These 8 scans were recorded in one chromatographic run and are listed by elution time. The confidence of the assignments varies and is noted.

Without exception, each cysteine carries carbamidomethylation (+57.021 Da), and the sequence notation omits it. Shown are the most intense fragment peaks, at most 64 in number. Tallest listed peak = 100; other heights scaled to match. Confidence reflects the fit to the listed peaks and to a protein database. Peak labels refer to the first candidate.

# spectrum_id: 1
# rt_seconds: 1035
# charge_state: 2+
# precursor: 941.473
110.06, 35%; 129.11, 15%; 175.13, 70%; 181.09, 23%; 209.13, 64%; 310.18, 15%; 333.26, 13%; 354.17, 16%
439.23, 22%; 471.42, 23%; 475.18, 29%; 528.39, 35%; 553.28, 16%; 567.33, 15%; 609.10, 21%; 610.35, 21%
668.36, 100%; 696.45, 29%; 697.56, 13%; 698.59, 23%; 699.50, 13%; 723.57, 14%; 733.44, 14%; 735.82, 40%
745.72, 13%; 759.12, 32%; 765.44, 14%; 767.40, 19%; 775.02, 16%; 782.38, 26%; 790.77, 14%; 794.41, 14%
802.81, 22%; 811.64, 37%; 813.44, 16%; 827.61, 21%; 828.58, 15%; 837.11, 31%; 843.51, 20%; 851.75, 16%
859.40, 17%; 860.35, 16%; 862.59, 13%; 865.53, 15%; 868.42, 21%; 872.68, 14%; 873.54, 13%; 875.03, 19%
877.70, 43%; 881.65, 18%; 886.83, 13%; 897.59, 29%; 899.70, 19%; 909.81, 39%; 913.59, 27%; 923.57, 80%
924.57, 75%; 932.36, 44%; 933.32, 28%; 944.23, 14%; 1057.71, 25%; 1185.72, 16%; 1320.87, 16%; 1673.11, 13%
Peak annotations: 471.42 is y4, 528.39 is y5, 698.59 is y7, 827.61 is y8, 1057.71 is y10, 1185.72 is y11, 837.11 is y15++, 872.68 is y16++, 209.13 is b2, 310.18 is b3, 439.23 is b4, 567.33 is b5, 696.45 is b6, 811.64 is b15++, 181.09 is a2, 897.59 is a8, 668.36 is a6 or b12-H2O++, 932.36 is parent-H2O++, 697.56 is b6 isotope, 699.50 is y7 isotope
Peptide matches: {"HATEQEKTEEGLGPNIK at M+1": "near certain, 99%"}
Chemical formula: C79H129N23O30 | Neutral mass: 1880.931 Da (M+1 peak)

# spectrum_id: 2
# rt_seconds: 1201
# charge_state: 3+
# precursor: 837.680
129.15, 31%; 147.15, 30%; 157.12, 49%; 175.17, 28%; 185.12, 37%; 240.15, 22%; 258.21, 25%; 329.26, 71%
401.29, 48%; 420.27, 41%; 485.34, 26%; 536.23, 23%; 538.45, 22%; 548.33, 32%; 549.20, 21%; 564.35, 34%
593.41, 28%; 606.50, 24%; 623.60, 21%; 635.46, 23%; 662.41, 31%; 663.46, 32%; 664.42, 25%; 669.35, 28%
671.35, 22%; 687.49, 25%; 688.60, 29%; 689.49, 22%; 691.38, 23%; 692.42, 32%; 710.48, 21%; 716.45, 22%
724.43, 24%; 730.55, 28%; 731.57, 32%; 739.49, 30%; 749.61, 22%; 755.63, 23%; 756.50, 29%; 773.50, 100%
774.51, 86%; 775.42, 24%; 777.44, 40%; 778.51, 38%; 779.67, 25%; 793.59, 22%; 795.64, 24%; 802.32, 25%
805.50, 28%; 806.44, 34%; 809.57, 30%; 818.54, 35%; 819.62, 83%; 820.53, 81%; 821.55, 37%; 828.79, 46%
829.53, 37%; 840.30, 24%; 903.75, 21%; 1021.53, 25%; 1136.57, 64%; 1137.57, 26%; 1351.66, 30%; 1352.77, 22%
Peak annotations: 147.15 is y1, 420.27 is y4, 548.33 is y5, 662.41 is y6, 777.44 is y7, 1021.53 is y9, 1136.57 is y10, 1351.66 is y12, 185.12 is b2, 687.49 is b8, 688.60 is b14++, 129.15 is y1-H2O, 669.35 is b8-H2O, 756.50 is b9-H2O, 157.12 is a2, 258.21 is y2-H2O or a3, 1137.57 is y10 isotope, 1352.77 is y12 isotope
Peptide matches: {"ALTSADGASEEQSQN(+0.98)DEDNQGSEK": "likely, 80%", "ALTSADGASEEQSQNDEDN(+0.98)QGSEK": "long shot, 10%"}
These differ only in where the modification sits.
Neutral mass: 2510.018 Da

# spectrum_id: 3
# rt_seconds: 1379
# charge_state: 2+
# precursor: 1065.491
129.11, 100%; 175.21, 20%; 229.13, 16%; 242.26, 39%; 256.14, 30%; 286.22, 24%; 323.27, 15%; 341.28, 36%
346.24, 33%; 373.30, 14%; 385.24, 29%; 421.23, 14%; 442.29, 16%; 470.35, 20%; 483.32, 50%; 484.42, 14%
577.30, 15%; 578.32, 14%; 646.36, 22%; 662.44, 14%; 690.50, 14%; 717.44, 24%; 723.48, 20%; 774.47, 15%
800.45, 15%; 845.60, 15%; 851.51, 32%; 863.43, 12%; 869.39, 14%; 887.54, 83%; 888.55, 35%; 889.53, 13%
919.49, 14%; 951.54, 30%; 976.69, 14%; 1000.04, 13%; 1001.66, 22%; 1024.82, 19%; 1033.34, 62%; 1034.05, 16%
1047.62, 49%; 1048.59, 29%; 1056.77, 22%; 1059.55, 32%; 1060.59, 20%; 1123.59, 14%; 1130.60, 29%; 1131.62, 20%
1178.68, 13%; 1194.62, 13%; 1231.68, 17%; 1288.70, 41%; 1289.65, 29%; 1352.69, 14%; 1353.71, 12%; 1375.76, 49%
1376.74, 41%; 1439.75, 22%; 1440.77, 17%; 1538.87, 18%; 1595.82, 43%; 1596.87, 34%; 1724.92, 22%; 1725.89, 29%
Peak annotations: 175.21 is y1, 346.24 is y3, 483.32 is y4, 646.36 is y5, 717.44 is y6, 951.54 is y8, 1123.59 is y10, 1194.62 is y11, 1352.69 is y13, 1439.75 is y14, 242.26 is b2, 341.28 is b3, 470.35 is b4, 690.50 is b6, 1178.68 is b12, 323.27 is b3-H2O, 442.29 is a4, 662.44 is a6, 484.42 is y4 isotope, 1353.71 is y13 isotope, 1440.77 is y14 isotope
Peptide matches: {"LKVEGYSGTAGDSM(+15.99)AYHNGR at M+1": "near certain, 99%"}
Chemical formula: C89H137N27O32S | Neutral mass: 2128.967 Da (M+1 peak)

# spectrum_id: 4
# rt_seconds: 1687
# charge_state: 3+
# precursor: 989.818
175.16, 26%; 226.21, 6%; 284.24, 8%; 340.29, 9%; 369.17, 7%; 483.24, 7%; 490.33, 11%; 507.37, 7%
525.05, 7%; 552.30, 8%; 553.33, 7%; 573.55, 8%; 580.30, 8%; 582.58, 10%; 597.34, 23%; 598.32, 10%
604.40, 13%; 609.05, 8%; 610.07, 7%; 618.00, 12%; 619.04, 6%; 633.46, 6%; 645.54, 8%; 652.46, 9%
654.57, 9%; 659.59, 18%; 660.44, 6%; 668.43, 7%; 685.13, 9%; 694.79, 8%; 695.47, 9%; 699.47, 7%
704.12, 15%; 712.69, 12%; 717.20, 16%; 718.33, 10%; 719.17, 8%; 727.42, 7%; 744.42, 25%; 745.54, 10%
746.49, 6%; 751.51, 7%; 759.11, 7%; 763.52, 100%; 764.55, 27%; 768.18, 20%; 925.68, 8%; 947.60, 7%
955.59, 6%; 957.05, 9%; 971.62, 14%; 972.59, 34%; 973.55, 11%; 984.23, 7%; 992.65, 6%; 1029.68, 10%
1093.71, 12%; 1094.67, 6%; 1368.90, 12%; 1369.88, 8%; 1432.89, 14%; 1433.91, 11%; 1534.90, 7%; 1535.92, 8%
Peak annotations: 284.24 is y2, 633.46 is y5, 1093.71 is y9, 604.40 is y10++, 1432.89 is y12, 652.46 is b6, 751.51 is b7, 582.58 is b11++, 618.00 is b12++, 704.12 is b14++, 1534.90 is b15, 768.18 is b15++, 694.79 is b14-H2O++, 759.11 is b15-H2O++, 226.21 is a3, 340.29 is a4, 1094.67 is y9 isotope, 1433.91 is y12 isotope, 1535.92 is b15 isotope
Peptide matches: {"VPGNFHVSTHSATAQPQNPDM(+15.99)THVIHK at M+1": "very likely, 90%"}
Chemical formula: C128H196N40O40S | Neutral mass: 2966.432 Da (M+1 peak)

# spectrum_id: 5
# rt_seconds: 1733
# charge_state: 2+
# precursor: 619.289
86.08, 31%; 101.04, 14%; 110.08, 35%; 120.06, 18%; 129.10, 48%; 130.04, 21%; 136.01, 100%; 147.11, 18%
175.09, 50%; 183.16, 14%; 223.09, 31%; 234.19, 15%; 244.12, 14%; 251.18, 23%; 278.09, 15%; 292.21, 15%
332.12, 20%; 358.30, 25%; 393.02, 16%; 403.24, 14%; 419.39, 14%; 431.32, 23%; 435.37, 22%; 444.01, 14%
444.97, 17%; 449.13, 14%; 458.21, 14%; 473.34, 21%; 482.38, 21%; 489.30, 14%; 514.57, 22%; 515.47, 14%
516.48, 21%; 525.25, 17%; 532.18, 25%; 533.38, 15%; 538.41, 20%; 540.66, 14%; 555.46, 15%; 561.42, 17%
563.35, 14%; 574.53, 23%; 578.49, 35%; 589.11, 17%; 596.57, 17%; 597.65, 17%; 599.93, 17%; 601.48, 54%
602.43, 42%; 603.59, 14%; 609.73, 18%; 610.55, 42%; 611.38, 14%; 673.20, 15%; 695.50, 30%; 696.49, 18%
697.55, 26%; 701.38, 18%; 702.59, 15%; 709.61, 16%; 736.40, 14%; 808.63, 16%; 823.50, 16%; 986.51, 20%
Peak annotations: 147.11 is y1, 332.12 is y3, 431.32 is y4, 532.18 is y5, 695.50 is y6, 251.18 is b2, 129.10 is y1-H2O, 244.12 is y2-NH3, 525.25 is b4-H2O, 223.09 is a2, 610.55 is parent-H2O++, 696.49 is y6 isotope
Peptide matches: {"YSYQ(+0.98)YTVANK": "toss-up, 50%", "YSYQYTVANK at M+1": "long shot, 15%", "none of these": "long shot, 35%"}
A deamidated peptide is hard to tell from a heavier isotope of the unmodified one.
Neutral mass: 1236.563 Da

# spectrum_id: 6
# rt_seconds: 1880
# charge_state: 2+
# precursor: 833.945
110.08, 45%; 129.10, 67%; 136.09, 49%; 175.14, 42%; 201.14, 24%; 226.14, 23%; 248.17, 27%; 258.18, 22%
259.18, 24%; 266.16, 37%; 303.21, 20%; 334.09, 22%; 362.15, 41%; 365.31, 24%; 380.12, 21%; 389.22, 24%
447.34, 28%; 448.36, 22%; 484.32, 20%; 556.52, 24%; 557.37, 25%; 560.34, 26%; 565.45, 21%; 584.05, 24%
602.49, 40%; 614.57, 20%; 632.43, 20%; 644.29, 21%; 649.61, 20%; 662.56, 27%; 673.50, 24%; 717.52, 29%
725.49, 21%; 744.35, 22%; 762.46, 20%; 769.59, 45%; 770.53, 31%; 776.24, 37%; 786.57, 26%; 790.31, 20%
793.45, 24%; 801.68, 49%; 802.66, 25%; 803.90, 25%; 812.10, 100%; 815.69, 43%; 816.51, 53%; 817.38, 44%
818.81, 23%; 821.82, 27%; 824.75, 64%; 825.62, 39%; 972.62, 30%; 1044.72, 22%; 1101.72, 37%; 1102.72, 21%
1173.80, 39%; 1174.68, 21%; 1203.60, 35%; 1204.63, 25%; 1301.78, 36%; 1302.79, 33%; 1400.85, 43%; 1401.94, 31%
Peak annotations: 175.14 is y1, 303.21 is y2, 447.34 is y4, 560.34 is y5, 673.50 is y6, 801.68 is y7, 1044.72 is y9, 1173.80 is y10, 644.29 is y11++, 725.49 is y12++, 776.24 is y13++, 380.12 is b3, 362.15 is b3-H2O, 824.75 is parent-H2O++, 136.09 is imm. Y, 802.66 is y7 isotope, 1174.68 is y10 isotope
Peptide matches: {"DTYIENEKLISGKR at M+1": "near certain, 99%"}
Chemical formula: C72H120N20O25 | Neutral mass: 1665.875 Da (M+1 peak)

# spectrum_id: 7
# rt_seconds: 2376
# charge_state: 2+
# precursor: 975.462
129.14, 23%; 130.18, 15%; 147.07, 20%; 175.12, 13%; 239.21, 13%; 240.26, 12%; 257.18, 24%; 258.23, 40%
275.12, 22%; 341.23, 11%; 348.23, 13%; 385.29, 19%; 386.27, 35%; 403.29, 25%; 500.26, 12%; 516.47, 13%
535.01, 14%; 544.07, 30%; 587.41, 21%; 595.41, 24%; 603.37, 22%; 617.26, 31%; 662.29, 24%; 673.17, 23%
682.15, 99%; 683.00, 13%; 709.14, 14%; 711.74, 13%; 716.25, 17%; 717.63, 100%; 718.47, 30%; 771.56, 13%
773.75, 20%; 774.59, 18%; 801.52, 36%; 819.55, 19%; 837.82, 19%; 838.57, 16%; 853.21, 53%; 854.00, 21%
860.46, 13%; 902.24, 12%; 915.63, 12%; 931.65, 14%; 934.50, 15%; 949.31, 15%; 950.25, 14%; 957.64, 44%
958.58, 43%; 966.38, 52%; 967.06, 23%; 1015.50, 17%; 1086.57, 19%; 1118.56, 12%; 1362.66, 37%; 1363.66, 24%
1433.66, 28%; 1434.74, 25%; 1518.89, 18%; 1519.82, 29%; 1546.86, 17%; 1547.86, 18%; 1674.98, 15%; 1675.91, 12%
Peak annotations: 147.07 is y1, 275.12 is y2, 403.29 is y3, 516.47 is y4, 587.41 is y5, 934.50 is y8, 853.21 is y15++, 662.29 is b6, 1015.50 is b9, 1086.57 is b10, 617.26 is b11++, 1362.66 is b12, 682.15 is b12++, 1433.66 is b13, 717.63 is b13++, 1546.86 is b14, 129.14 is y1-H2O, 257.18 is y2-H2O, 258.23 is y2-NH3, 385.29 is y3-H2O, 386.27 is y3-NH3, 341.23 is b4-H2O, 966.38 is parent-H2O++, 1363.66 is b12 isotope, 1434.74 is b13 isotope, 1547.86 is b14 isotope
Peptide matches: {"EDGGFRHSEAFEALQQK at M+1": "near certain, 99%"}
Chemical formula: C84H125N25O29 | Neutral mass: 1948.909 Da (M+1 peak)

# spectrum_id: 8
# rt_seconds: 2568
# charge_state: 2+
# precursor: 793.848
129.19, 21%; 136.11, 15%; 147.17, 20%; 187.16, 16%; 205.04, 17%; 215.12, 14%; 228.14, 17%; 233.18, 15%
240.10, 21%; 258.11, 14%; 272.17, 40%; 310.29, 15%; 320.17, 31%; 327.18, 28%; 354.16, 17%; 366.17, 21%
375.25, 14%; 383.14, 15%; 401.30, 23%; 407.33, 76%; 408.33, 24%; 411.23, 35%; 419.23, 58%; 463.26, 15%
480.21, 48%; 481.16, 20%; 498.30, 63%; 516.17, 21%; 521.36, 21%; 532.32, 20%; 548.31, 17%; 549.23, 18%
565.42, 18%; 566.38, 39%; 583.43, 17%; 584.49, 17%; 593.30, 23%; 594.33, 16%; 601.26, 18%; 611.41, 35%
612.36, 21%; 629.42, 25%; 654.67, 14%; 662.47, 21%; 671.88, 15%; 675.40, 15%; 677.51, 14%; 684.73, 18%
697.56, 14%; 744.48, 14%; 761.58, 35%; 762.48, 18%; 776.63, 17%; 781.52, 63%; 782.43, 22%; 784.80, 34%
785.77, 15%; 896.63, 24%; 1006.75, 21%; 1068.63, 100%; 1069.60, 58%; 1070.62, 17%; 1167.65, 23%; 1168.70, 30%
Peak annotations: 147.17 is y1, 310.29 is y2, 407.33 is y3, 521.36 is y4, 781.52 is y6, 896.63 is y7, 1068.63 is y9, 1167.65 is y10, 584.49 is y10++, 215.12 is b2, 272.17 is b3, 419.23 is b4, 129.19 is y1-H2O, 401.30 is b4-H2O, 187.16 is a2, 784.80 is parent-H2O++, 136.11 is imm. Y, 408.33 is y3 isotope, 782.43 is y6 isotope, 1069.60 is y9 isotope
Peptide matches: {"VDGM(+15.99)VGDDPYNPYK at M+1": "near certain, 99%"}
Chemical formula: C69H100N16O25S | Neutral mass: 1585.681 Da (M+1 peak)

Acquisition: Protease for the digest: trypsin. Analysis was carried out on Orbitrap Eclipse. Fragments were measured at unit resolution, so match them within 0.5 m/z.